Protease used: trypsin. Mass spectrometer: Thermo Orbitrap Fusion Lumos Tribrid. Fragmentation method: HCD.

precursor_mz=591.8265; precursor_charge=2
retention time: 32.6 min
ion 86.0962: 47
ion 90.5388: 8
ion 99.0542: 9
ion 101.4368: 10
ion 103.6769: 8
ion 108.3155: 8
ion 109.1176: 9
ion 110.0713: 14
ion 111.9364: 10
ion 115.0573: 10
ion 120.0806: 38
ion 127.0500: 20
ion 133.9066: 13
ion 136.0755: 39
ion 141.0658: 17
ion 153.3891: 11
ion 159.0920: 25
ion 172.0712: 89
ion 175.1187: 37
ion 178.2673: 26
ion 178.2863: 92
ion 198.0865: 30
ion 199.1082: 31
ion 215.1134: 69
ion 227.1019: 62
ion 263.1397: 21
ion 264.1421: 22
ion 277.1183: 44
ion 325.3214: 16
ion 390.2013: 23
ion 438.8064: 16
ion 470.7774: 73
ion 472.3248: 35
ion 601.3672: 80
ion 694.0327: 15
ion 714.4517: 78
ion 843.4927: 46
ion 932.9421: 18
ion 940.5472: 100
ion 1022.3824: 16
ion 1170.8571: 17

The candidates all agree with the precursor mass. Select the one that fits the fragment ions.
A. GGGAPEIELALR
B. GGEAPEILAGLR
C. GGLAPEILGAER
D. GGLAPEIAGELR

Best fit: A
Matches (b and y ions) = 8 for A, 1 for B, 1 for C and 1 for D.

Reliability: 0.99
Fragment annotation: 940.5472 y8; 172.0712 b3; 601.3672 y5; 714.4517 y6; 470.7774 y8^2; 227.1019 int. PE; 86.0962 imm. L/I; 843.4927 y7; 175.1187 y1; 472.3248 y4; 199.1082 int. PE-CO